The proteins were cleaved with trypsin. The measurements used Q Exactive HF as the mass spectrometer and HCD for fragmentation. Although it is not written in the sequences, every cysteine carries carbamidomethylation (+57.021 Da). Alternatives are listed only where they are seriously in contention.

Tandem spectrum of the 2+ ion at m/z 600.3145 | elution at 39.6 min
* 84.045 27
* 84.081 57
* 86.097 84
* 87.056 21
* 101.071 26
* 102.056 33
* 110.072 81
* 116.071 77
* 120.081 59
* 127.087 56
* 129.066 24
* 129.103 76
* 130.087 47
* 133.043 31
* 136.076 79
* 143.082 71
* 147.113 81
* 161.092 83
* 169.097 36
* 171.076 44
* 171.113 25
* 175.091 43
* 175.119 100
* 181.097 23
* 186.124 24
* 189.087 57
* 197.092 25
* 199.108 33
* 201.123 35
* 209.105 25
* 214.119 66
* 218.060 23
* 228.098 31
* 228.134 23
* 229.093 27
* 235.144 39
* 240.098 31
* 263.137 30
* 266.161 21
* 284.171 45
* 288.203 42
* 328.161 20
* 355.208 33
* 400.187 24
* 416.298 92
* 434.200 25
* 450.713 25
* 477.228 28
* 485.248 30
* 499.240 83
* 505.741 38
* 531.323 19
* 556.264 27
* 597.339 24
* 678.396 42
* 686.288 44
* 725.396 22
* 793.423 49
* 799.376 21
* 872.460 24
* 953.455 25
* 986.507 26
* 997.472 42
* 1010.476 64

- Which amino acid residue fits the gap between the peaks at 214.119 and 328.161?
  Measured gap 114.042 versus residue mass 114.043: a match to asparagine (N).

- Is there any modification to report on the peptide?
  None to report.

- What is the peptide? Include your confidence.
  VNNFQEIAHK
Assignment confidence: 99%

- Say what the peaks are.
  y1 = 147.113, y2 = 284.171, y3 = 355.208, y5 = 597.339, y6 = 725.396, y7 = 872.460, y8 = 986.507, b2 = 214.119, b3 = 328.161, y1-H2O = 129.103, y1-NH3 = 130.087, y2-H2O = 266.161, y8-NH3^2 = 485.248, b2-NH3 = 197.092, a2 = 186.124, Imm-E-H2O = 84.045, Imm-K-NH3 = 84.081, Imm-L/I = 86.097, Imm-N = 87.056, Imm-Q = 101.071, Imm-E = 102.056, Imm-H = 110.072, Imm-F = 120.081

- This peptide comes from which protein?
  Palmitoyl-CoA hydrolase (C17C3.1, Q9BIA9, Caenorhabditis elegans), residues 44 to 53.

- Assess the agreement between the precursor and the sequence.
  The theoretical value, m/z 600.3120, yields a relative error of +4.1 ppm.

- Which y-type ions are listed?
  y1, y2, y3, y5, y6, y7 and y8.

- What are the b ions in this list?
  b2 and b3.